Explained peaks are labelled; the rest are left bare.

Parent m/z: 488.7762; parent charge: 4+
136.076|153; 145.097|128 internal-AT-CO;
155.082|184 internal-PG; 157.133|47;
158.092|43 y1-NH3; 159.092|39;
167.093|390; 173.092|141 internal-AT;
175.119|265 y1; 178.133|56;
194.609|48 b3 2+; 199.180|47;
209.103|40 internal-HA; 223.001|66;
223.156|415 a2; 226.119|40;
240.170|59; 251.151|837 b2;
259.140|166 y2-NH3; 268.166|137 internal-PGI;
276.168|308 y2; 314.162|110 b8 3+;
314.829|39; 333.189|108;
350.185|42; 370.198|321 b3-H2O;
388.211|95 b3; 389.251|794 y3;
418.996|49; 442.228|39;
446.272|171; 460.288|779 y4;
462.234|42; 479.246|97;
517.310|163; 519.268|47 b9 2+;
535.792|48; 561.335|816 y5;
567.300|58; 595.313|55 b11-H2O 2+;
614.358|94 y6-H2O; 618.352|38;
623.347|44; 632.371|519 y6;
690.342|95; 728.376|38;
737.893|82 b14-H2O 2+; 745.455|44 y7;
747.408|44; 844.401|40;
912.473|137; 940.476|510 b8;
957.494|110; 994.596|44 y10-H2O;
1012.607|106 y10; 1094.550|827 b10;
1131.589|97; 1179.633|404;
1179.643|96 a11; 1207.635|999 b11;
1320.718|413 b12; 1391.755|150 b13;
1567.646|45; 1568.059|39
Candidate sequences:
* HLHATSVH[Carbamidomethyl]PGIIATALTR, likely, 75%
* another sequence or form, unlikely, 25%
Observed mass: 1951.076 Da

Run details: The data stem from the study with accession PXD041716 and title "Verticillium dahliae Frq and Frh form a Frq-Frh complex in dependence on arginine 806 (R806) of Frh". In terms of species, the sample is from Verticillium dahliae JR2. For digestion, trypsin was used. The measurements were made on Q Exactive HF. Note that fragments of known charge are reported as if singly charged.